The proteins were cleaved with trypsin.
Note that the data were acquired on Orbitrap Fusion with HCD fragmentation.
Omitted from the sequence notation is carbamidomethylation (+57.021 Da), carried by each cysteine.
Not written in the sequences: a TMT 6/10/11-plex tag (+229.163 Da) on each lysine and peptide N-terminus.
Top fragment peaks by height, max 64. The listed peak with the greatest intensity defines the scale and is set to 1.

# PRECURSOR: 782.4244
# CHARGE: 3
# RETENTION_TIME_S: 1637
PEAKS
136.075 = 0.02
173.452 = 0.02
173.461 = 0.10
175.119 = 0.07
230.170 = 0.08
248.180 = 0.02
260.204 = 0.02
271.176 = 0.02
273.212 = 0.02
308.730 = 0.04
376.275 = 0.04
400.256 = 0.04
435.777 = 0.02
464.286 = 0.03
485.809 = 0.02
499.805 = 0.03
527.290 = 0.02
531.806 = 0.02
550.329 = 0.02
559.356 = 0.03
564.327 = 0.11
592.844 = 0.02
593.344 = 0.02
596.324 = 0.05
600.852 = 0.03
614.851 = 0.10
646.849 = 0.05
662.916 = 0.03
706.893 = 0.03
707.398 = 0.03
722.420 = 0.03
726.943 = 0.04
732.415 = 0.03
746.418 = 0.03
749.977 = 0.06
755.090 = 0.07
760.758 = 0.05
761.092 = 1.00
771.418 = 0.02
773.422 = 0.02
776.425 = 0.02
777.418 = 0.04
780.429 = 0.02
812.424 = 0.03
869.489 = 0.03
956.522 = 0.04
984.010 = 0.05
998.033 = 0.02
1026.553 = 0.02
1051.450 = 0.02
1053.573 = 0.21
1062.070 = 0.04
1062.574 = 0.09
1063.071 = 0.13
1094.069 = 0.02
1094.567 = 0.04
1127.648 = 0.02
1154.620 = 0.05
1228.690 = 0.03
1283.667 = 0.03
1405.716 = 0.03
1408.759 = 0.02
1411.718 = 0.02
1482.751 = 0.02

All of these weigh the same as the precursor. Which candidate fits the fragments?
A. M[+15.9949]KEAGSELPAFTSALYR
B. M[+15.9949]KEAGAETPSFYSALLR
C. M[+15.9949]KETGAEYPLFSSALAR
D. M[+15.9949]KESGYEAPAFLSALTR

Select B (M[+15.9949]KEAGAETPSFYSALLR).

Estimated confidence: confident
Peak assignments: 175.12 -> y1; 559.36 -> y5; 722.42 -> y6; 869.49 -> y7; 956.52 -> y8; 1053.57 -> y9; 527.29 -> y9++; 1154.62 -> y10; 1283.67 -> y11; 1411.72 -> y13; 1482.75 -> y14; 531.81 -> b6++; 596.32 -> b7++; 646.85 -> b8++; 812.42 -> b11++; 271.18 -> y2-NH3; 1127.65 -> b7-CH4SO; 1228.69 -> b8-CH4SO; 761.09 -> precursor-CH4SO+++; 776.43 -> precursor-H2O+++; 136.08 -> Imm-Y; 230.17 -> intact tag